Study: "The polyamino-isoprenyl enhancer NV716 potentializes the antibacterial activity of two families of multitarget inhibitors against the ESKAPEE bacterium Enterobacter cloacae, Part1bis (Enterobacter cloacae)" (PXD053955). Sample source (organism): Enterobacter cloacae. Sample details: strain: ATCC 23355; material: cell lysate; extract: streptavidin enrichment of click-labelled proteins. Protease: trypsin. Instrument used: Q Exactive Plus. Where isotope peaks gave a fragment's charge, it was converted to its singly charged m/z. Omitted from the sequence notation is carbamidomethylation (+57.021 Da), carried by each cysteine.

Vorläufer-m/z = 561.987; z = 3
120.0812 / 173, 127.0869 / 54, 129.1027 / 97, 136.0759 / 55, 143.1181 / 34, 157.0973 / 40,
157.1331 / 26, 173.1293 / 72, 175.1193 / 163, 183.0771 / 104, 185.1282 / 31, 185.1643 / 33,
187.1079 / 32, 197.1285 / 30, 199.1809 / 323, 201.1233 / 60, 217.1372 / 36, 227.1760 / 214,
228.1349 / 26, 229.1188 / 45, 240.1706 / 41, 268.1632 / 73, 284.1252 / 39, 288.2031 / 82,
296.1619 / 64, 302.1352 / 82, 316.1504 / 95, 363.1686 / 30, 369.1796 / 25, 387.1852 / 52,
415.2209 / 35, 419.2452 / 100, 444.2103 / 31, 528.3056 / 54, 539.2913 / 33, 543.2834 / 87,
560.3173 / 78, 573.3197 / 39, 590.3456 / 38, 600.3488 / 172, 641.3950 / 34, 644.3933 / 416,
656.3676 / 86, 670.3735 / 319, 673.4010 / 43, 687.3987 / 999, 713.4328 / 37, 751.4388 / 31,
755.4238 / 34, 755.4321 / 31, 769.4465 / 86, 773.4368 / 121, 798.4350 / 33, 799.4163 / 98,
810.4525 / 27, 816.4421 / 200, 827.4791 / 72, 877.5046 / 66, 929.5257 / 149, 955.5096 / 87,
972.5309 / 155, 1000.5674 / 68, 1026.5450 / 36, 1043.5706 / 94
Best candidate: none found